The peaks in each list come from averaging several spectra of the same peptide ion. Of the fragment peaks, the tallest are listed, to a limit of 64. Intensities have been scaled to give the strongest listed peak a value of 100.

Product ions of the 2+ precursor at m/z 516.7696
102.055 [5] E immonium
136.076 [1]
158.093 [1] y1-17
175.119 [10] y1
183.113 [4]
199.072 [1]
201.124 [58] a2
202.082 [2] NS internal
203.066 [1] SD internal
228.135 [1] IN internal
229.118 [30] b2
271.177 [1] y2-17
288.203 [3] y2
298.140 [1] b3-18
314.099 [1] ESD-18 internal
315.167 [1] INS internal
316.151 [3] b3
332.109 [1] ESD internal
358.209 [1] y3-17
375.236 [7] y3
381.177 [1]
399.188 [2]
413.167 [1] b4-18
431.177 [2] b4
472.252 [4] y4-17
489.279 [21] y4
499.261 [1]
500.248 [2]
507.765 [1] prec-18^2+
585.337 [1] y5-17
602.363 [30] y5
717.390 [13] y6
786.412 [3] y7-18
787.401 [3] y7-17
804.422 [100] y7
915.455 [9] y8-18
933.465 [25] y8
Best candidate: VESDINSLR (50%) or VESDINSIR (50%)
Leucine and isoleucine cannot be told apart here.

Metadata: The specimen is from Homo sapiens. For these spectra the fragmentation method was HCD.